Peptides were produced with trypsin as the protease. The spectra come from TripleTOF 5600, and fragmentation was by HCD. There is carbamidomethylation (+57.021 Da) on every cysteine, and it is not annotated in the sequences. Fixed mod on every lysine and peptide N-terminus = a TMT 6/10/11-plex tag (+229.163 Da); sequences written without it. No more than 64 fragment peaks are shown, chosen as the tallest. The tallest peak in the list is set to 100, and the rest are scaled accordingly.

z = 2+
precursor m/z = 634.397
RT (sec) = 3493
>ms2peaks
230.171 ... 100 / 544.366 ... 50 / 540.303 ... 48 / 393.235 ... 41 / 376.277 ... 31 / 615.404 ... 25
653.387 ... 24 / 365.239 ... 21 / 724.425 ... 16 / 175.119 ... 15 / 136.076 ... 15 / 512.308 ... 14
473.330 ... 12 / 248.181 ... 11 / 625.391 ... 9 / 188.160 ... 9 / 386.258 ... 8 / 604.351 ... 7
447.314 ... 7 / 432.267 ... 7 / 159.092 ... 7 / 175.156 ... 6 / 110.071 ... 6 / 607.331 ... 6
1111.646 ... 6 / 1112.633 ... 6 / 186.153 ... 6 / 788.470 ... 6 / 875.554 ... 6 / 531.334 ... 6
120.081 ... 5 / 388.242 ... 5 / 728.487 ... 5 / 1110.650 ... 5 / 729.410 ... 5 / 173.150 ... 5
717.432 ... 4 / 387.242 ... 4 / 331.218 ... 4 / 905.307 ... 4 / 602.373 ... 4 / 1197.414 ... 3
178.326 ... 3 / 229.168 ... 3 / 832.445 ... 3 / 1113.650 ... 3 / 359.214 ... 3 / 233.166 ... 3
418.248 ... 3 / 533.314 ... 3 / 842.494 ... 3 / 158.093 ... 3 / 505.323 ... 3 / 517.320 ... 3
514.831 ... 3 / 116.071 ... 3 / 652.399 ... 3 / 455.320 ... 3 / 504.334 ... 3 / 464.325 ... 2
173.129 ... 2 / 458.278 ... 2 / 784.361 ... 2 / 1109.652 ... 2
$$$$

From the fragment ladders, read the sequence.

For the precursor at m/z 634.397 in charge state 2+, the neutral mass is 1266.779 Da.

y series | from C-terminus | start H2O + H+ (19.018):
y1 376.277: +357.259 = K(+229.16)
y2 447.314: +71.037 = A
y3 544.366: +97.052 = P
y4 615.404: +71.038 = A
y5 728.487: +113.083 = L/I
y6 875.554: +147.067 = F
Interval from the last y ion to the full peptide (MH+): 392.23 = Y with the terminal +229.16

Start at 1.007 (a proton) and follow the b series from the N-terminus:
b1 393.235: +392.228 = Y with the terminal +229.16
b2 540.303: +147.068 = F
b3 653.387: +113.084 = L/I
b4 724.425: +71.038 = A
Remainder from the last b ion to MH+ minus water: 525.35 = a gap (residues unknown)

YFIAPAK, calculated mass 1266.774 Da, is the peptide that was matched. The steps do not tell L from I, so the letters chosen there are not shown by the ladders.

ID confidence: near certain
Ion assignments:
* 120.081 = imm F
* 136.076 = imm Y
* 230.171 = intact tag
* 365.239 = a1
* 376.277 = y1
* 393.235 = b1
* 447.314 = y2
* 512.308 = a2
* 540.303 = b2
* 544.366 = y3
* 615.404 = y4
* 625.391 = p-H2O(2+)
* 653.387 = b3
* 724.425 = b4
* 728.487 = y5
* 875.554 = y6